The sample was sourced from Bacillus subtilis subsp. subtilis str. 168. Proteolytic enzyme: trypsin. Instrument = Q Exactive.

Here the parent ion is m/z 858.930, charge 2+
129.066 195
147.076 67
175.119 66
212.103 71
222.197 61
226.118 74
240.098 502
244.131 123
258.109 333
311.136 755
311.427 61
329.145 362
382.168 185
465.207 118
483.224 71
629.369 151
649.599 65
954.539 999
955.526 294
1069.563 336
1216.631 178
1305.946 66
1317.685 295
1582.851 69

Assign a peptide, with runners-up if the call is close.
EQAATFDPDIVLNQR, 99%

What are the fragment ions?
y1 at 175.119, internal AAT-H2O at 226.118, b2-H2O at 240.098, internal AAT at 244.131, b2 at 258.109, b3-H2O at 311.136, b3 at 329.145, b4-H2O at 382.168, b5-H2O at 483.224, y5 at 629.369, y8 at 954.539, y9 at 1069.563, y10 at 1216.631, y11 at 1317.685

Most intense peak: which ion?
That peak, m/z 954.539, is y8: the last 8 residues (PDIVLNQR), charge 1+.

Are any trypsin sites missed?
Missed cleavages: none.

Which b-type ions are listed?
b2 and b3.

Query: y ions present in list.
y1, y5, y8, y9, y10 and y11.